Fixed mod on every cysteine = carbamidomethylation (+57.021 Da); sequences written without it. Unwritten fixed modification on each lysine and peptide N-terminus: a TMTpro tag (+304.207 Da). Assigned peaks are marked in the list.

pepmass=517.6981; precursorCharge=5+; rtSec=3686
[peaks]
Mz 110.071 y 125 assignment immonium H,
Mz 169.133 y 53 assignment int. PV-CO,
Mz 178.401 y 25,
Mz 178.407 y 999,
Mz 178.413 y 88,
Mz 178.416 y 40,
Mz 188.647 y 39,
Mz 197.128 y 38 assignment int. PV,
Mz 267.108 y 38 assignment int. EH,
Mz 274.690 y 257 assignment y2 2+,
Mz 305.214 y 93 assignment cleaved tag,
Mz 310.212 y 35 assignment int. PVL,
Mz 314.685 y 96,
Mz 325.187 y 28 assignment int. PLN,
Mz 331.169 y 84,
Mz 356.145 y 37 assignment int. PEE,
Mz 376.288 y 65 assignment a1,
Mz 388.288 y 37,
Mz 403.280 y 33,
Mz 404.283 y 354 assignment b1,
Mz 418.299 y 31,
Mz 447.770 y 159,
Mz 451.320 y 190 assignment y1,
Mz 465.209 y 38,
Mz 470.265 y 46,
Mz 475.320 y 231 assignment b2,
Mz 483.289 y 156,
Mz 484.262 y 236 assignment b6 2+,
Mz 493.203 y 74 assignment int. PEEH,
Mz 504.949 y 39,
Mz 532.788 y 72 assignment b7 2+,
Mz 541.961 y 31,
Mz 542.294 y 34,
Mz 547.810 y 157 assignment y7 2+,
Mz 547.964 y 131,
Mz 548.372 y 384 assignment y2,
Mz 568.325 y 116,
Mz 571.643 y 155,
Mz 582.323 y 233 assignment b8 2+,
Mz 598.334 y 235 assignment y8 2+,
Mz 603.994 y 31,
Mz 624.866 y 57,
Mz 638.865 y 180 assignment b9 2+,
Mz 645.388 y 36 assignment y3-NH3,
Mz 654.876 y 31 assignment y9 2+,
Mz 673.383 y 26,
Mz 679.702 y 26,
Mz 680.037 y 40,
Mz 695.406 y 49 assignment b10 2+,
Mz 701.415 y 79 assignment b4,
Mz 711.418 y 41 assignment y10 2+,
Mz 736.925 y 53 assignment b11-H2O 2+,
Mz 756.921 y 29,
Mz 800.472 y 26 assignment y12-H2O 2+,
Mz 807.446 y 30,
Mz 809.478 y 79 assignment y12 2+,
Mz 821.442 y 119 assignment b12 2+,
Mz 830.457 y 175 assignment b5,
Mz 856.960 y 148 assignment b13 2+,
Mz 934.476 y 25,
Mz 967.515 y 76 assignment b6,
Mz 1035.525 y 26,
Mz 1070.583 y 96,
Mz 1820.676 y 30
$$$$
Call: VAPEEHPVLLTEAPLNPK + a sodium ion in place of a proton (+21.982 Da) (site open)
Match confidence: probable
Alternative assignments: none close
Neutral mass: 2583.454 Da

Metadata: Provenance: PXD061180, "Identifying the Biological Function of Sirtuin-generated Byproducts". Sample source (organism): Homo sapiens. Protease for the digest: trypsin. Instrument used: Orbitrap Fusion Lumos. Fragmentation used: HCD.